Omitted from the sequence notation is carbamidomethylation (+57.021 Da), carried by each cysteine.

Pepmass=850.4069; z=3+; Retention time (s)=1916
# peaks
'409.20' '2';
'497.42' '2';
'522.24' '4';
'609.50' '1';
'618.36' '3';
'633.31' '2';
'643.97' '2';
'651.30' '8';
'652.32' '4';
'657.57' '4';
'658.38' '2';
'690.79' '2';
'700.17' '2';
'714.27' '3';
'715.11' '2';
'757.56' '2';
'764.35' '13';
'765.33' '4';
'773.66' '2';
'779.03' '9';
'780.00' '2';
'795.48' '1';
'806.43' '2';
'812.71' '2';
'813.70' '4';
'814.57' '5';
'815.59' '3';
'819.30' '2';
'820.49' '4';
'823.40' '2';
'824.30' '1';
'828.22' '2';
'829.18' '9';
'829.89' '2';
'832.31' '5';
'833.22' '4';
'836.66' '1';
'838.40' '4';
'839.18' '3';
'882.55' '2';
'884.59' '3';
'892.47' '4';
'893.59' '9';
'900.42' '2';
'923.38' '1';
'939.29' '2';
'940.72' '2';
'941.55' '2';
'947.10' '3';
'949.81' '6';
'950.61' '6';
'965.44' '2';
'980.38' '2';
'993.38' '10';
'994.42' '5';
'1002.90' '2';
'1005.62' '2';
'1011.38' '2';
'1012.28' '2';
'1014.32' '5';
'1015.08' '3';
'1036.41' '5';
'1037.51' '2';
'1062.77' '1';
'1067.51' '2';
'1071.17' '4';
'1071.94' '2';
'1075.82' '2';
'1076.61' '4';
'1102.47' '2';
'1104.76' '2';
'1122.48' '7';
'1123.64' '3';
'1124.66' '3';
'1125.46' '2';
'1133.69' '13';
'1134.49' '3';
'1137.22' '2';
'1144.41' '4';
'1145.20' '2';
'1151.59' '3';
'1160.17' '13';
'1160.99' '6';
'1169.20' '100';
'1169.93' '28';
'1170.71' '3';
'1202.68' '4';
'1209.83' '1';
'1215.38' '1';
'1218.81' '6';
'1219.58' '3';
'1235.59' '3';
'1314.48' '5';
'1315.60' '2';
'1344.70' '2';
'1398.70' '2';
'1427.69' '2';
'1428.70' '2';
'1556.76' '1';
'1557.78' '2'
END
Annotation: {"y3 +M(ox)DK": 409.20, "y4 +L": 522.24, "y5 +E": 651.30, "y6 +L": 764.35, "y7 +Q": 892.47, "y8 +T": 993.38, "y9 +E": 1122.48, "y10 +L": 1235.59, "y10^2": 618.36, "y14^2": 882.55, "y15^2 +E": 947.10, "y16^2 +E": 1011.38, "y18^2 +DE": 1133.69, "y19^2 +A": 1169.20, "b9": 1036.41, "b10 +D": 1151.59, "b11 +Y": 1314.48, "b12^2 +L": 714.27, "b13^2 +E": 779.03, "b14^2 +T": 829.18, "b15^2 +Q": 893.59, "b16^2 +L": 949.81, "b18^2 +EL": 1071.17, "b19^2 +M(ox)": 1144.41, "y19-H2O^2": 1160.17, "y5 iso1": 652.32, "y6 iso1": 765.33, "y8 iso1": 994.42, "b9 iso1": 1037.51, "y9 iso1": 1123.64, "b11 iso1": 1315.60}
Proposed sequence: IVADEEEHIDYLETQLELM(ox)DK
Probability: 0.99
Could also be: none in contention
PTMs: oxidation on M19
Molecular formula: C110H173N25O42S
Explained intensity: 58%
Cleavages seen: 16 of 20
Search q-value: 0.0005
Neutral mass: 2548.199 Da

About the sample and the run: Organism: Mycobacterium tuberculosis variant bovis BCG. Experimental condition: strain: BCG; material: membrane vesicles; extract: SDS-PAGE in-gel tryptic digest. The digesting enzyme was trypsin. MS/MS acquired on LTQ Orbitrap Velos Pro. Low-resolution MS/MS; allow 0.5 m/z on fragment masses.